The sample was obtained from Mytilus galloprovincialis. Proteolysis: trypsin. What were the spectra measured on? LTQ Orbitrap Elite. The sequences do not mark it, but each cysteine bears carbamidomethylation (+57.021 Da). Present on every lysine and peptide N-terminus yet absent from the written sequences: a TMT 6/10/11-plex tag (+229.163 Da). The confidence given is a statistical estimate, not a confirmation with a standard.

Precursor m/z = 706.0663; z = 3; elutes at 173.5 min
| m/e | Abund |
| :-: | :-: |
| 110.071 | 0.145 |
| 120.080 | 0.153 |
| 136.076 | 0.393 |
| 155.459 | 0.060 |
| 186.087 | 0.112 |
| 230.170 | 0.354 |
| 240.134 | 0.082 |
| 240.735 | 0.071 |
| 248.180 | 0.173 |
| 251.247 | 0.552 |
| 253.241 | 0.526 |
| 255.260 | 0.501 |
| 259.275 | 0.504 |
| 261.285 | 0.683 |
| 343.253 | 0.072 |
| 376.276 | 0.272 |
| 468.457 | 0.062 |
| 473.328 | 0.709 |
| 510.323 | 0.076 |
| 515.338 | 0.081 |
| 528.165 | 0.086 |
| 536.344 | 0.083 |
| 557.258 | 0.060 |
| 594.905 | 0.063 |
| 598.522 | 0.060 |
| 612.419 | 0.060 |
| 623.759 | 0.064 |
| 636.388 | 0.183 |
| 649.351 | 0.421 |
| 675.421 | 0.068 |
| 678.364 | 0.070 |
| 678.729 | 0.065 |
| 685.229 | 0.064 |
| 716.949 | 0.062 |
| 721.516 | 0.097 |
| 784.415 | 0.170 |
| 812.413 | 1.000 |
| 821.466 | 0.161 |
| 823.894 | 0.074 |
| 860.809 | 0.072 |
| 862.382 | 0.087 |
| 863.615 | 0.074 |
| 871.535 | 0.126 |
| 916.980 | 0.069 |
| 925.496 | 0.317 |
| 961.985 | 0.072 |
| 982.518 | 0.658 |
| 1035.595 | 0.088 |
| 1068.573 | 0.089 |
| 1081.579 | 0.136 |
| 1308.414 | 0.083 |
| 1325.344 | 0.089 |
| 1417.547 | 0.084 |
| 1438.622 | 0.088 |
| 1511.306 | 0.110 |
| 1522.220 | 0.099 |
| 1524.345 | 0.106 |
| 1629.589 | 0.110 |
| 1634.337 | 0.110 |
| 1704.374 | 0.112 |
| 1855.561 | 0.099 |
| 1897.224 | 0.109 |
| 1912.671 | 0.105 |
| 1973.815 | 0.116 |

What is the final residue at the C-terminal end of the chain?
Lysine (K)

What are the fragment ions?
376.276: y1 +K; 473.328: y2 +P; 636.388: y3 +Y; 821.466: y5 +GQ; 1035.595: y7 +TL; 649.351: b5; 812.413: b6 +Y; 925.496: b7 +L; 982.518: b8 +G; 1081.579: b9 +V; 784.415: a6; 120.080: imm(F); 136.076: imm(Y); 230.170: tag ion

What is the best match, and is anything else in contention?
GTGFGYLGVTLGQYPK (prob. 99%)

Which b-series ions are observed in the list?
b5, b6, b7, b8 and b9.